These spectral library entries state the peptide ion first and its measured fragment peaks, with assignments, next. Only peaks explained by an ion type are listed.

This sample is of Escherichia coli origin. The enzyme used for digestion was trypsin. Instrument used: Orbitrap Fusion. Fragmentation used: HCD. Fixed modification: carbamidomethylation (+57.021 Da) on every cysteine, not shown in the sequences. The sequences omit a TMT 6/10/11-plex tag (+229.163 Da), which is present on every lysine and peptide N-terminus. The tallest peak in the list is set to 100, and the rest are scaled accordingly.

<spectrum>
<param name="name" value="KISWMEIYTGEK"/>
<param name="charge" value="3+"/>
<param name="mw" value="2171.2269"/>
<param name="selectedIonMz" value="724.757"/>
<mzs>136.075 159.091 294.223 350.766 376.281 394.281 487.321 505.324 552.841 562.345 587.440 617.362 663.393 673.904 700.522 718.752 719.086 755.435 787.557 826.456 939.539 945.638 973.634 1068.582 1104.674 1199.622 1233.716 1346.801 1347.805</mzs>
<intensities>8 4 5 5 21 24 27 5 26 33 7 100 41 28 3 4 10 6 5 33 10 3 4 6 4 4 12 3 4</intensities>
<annotation>"immonium Y" "immonium W" "b1++" "b2++" "y1+" "b3++" "b4++" "y2+" "b5++" "y3+" "b1+" "b6++" "y4+" "b7++" "b2+" "prec-H2O+++" "prec-NH3+++" "b8++" "b3+" "y5+" "y6+" "a4+" "b4+" "y7+" "b5+" "y8+" "b6+" "b7+" "b7+ isotope"</annotation>
</spectrum>
Estimated confidence: 0.99

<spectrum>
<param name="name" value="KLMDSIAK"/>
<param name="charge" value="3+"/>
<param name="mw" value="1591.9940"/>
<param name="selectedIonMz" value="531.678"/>
<mzs>294.223 350.765 376.281 416.285 429.308 447.318 473.799 517.315 526.009 526.342 560.402 647.434 762.461 946.589</mzs>
<intensities>31 28 94 18 23 82 100 28 14 15 20 77 17 12</intensities>
<annotation>"b1++" "b2++" "y1+" "b3++" "y2-H2O+" "y2+" "b4++" "b5++" "prec-NH3+++" "prec-NH3+++ isotope" "y3+" "y4+" "y5+" "b4+"</annotation>
</spectrum>
Estimated confidence: 0.99

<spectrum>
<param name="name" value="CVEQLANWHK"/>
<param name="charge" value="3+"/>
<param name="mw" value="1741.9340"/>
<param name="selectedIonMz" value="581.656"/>
<mzs>110.071 159.091 257.174 324.145 341.700 350.213 362.212 376.282 390.207 398.721 407.235 442.753 461.280 489.275 495.330 513.341 575.980 590.323 618.318 699.420 718.381 746.375 813.462 831.464 859.459 884.498 930.495 1016.543 1044.539 1202.623 1230.617</mzs>
<intensities>17 43 58 4 19 14 4 100 19 4 8 5 6 31 5 92 23 5 52 22 10 98 20 7 36 13 35 6 38 4 4</intensities>
<annotation>"immonium H" "immonium W" "y2++" "internal-WH" "y3-NH3++" "y3++" "a1+" "y1+" "b1+" "y4-NH3++" "y4++" "y5++" "a2+" "b2+" "y2-H2O+" "y2+" "prec-NH3+++" "a3+" "b3+" "y3+" "a4+" "b4+" "y4+" "a5+" "b5+" "y5+" "b6+" "a7+" "b7+" "a8+" "b8+"</annotation>
</spectrum>
Estimated confidence: 0.99

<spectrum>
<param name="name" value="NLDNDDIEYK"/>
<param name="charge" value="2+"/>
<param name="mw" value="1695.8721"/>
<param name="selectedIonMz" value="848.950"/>
<mzs>316.224 344.219 345.103 376.281 429.308 457.303 539.345 555.302 572.330 650.377 668.387 686.372 781.471 784.373 801.399 839.942 840.435 896.497 898.414 899.399 916.425 1001.513 1011.522 1029.509 1108.541 1125.567 1130.557 1141.522 1158.551 1240.594 1293.621 1321.616 1353.675</mzs>
<intensities>19 64 5 55 19 24 64 3 74 5 35 12 49 5 44 13 38 28 4 12 100 5 12 26 5 30 9 4 37 20 6 14 11</intensities>
<annotation>"a1+" "b1+" "internal-DND" "y1+" "a2+" "b2+" "y2+" "b3-NH3+" "b3+" "y3-H2O+" "y3+" "b4+" "y4+" "b5-NH3+" "b5+" "prec-H2O++" "prec-NH3++" "y5+" "b6-H2O+" "b6-NH3+" "b6+" "a7+" "y6+" "b7+" "y7-NH3+" "y7+" "a8+" "b8-NH3+" "b8+" "y8+" "a9+" "b9+" "y9+"</annotation>
</spectrum>
Estimated confidence: 0.99

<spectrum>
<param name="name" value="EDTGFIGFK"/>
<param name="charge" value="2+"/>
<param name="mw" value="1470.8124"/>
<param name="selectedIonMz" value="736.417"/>
<mzs>331.224 359.219 376.282 474.246 523.350 575.293 580.372 632.315 693.455 727.413 751.388 779.383 840.525 864.472 892.467 897.545 949.488 998.592 1068.561 1096.556 1113.618</mzs>
<intensities>14 30 62 100 25 19 95 35 38 27 43 83 16 14 53 28 35 54 12 22 26</intensities>
<annotation>"a1+" "b1+" "y1+" "b2+" "y2+" "b3+" "y3+" "b4+" "y4+" "prec-H2O++" "a5+" "b5+" "y5+" "a6+" "b6+" "y6+" "b7+" "y7+" "a8+" "b8+" "y8+"</annotation>
</spectrum>
Estimated confidence: 0.99

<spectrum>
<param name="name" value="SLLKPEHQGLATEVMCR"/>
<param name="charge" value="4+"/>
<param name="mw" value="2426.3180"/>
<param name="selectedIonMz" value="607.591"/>
<mzs>110.071 175.119 186.087 266.124 317.208 318.123 335.149 421.936 430.292 449.163 450.823 464.622 466.189 483.629 521.324 543.376 545.003 563.871 565.258 573.773 603.334 603.584 623.395 632.400 694.300 696.430 724.940 795.347 848.374 866.384 900.638 979.467 1018.488 1036.489 1147.523 1164.547</mzs>
<intensities>18 8 4 4 3 8 4 18 6 6 69 35 13 75 9 5 4 100 25 5 7 8 5 73 20 6 11 36 4 46 3 11 5 33 5 5</intensities>
<annotation>"immonium H" "y1+" "internal-QG" "internal-HQ" "b1+" "y2-NH3+" "y2+" "b7+++" "b2+" "y3-NH3+" "b4++" "b8+++" "y3+" "b9+++" "b10+++" "b3+" "b11+++" "b6++" "y4+" "y10-H2O++" "prec-NH3++++" "prec-NH3++++ isotope" "b7-H2O++" "b7++" "y5+" "b8++" "b9++" "y6+" "y7-H2O+" "y7+" "b4+" "y8+" "y9-H2O+" "y9+" "y10-NH3+" "y10+"</annotation>
</spectrum>
Estimated confidence: 0.99